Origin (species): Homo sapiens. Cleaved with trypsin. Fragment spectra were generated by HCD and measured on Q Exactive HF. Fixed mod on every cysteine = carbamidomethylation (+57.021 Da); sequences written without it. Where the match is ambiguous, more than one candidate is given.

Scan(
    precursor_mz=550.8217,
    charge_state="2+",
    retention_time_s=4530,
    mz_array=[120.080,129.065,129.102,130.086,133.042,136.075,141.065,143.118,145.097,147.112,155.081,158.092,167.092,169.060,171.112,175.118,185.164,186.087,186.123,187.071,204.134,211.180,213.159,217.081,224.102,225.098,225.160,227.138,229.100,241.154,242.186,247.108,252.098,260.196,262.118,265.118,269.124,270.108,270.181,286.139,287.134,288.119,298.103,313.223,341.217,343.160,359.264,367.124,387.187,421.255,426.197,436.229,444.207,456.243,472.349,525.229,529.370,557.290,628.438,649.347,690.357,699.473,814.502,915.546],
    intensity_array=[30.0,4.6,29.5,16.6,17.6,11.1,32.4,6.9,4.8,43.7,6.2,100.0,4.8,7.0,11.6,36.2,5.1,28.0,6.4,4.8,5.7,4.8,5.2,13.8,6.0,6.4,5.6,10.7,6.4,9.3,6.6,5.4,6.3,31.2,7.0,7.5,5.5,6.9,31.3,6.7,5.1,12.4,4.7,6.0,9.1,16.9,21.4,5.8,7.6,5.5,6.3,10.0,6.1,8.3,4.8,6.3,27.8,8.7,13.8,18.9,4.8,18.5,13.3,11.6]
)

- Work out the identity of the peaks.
  y1-18: 129.10
y1-17: 130.09
AV-28 internal: 143.12
y1: 147.11
a2: 158.09
b2-17: 169.06
AV internal: 171.11
IV-28 internal: 185.16
b2: 186.09
DA internal: 187.07
IV internal: 213.16
TD internal: 217.08
y2-18: 242.19
y2: 260.20
b3-18: 269.12
b3-17: 270.11
VGI internal: 270.18
DAV internal: 286.14
b3: 287.13
ATD internal: 288.12
AVGI internal: 341.22
DAVG internal: 343.16
y3: 359.26
TDAV internal: 387.19
y4: 472.35
y5: 529.37
y6: 628.44
y7: 699.47
y8: 814.50
y9: 915.55

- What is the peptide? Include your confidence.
  NATDAVGIVLK
Reliability: 99%

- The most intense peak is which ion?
  You are looking at a2 at m/z 158.092, which corresponds to the first 2 residues (NA), charge 1+, minus CO.

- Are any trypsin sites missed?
  None were missed.

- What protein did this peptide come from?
  Small ribosomal subunit protein mS29 (DAP3, P51398), residues 235 to 245.

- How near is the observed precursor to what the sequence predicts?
  That is an error of +4.7 ppm, since the calculated m/z is 550.8191.